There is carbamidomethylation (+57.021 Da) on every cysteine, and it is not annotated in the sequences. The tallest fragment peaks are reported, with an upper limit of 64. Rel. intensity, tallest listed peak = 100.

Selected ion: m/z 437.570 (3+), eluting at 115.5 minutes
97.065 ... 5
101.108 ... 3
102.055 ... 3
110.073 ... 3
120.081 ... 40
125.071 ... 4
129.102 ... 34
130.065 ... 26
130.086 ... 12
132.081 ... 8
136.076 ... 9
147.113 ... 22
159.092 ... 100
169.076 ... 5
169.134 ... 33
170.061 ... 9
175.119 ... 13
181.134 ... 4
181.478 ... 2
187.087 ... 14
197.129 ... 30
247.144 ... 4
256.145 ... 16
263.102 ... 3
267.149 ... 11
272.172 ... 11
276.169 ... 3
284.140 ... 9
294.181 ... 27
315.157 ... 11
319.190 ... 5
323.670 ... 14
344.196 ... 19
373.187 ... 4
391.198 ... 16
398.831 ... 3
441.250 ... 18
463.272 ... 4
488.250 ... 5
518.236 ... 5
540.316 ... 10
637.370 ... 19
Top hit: KFDPWPVFFK [firm]
Chemical formula: C69H91N13O13
Bonds covered: 8 of 9
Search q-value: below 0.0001
Peak identities:
97.065 ... 5 ?
101.108 ... 3 a1
102.055 ... 3 ?
110.073 ... 3 ?
120.081 ... 40 immonium F
125.071 ... 4 ?
129.102 ... 34 y1-H2O
130.065 ... 26 ?
130.086 ... 12 y1-NH3
132.081 ... 8 ?
136.076 ... 9 ?
147.113 ... 22 y1
159.092 ... 100 immonium W
169.076 ... 5 ?
169.134 ... 33 internal PV-CO
170.061 ... 9 ?
175.119 ... 13 ?
181.134 ... 4 ?
181.478 ... 2 ?
187.087 ... 14 ?
197.129 ... 30 internal PV
247.144 ... 4 internal VF
256.145 ... 16 internal PW-CO
263.102 ... 3 internal FD
267.149 ... 11 ?
272.172 ... 11 ?
276.169 ... 3 b2
284.140 ... 9 internal PW
294.181 ... 27 y2
315.157 ... 11 ?
319.190 ... 5 y5++
323.670 ... 14 ?
344.196 ... 19 internal PVF
373.187 ... 4 b3-H2O
391.198 ... 16 b3
398.831 ... 3 ?
441.250 ... 18 y3
463.272 ... 4 ?
488.250 ... 5 b4
518.236 ... 5 ?
540.316 ... 10 y4
637.370 ... 19 y5

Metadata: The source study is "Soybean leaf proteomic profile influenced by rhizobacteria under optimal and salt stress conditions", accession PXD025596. The sample originates from Glycine max. Experimental condition: material: leaf; setting: growth chamber, vermiculite; time: 28 days after planting. enzyme=trypsin. Instrument of acquisition: Q Exactive HF.